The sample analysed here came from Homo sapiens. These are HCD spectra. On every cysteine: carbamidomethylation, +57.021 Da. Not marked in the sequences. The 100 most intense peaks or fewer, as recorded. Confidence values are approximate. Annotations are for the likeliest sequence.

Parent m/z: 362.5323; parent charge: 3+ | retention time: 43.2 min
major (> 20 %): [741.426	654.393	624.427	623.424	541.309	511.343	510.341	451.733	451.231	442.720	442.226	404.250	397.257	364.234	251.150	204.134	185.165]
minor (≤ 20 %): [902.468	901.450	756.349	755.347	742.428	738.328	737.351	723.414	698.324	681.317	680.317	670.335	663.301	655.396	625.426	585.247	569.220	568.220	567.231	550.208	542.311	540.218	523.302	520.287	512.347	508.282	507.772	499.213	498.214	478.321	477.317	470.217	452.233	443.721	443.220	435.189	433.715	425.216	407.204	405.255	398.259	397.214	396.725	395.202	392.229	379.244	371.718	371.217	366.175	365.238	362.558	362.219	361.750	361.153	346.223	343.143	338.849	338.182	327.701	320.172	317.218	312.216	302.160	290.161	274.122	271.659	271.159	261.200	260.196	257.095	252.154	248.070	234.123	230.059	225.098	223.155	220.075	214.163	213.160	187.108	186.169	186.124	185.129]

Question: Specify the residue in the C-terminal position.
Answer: K = lysine.

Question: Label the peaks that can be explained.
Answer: 204.134: y2 +GK | 317.218: y3 +I | 404.250: y4 +S | 541.309: y5 +H | 271.159: y5++ | 654.393: y6 +L | 327.701: y6++ | 741.426: y7 +S | 371.217: y7++ | 901.450: y8 +C | 451.231: y8++ | 507.772: y9++ +L | 338.849: y9+++ | 185.129: b2 +AL | 186.124: y2-H2O | 187.108: y2-NH3 | 523.302: y5-H2O | 723.414: y7-H2O | 442.226: y8-H2O++ | 442.720: y8-NH3++ | 320.172: int. SLH-H2O | 338.182: int. SLH | 343.143: int. LCS-H2O | 361.153: int. LCS | 395.202: int. HSIG | 425.216: int. SLHS | 498.214: int. CSLH | 271.659: y5++ isotope | 371.718: y7++ isotope | 405.255: y4 isotope | 443.220: y8-NH3++ isotope | 443.721: y8-NH3++ 2nd isotope | 451.733: y8++ isotope | 452.233: y8++ 2nd isotope | 499.213: int. CSLH isotope | 542.311: y5 isotope | 655.396: y6 isotope | 742.428: y7 isotope

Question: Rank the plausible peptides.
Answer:
1) ALCSLHSIGK, 0.99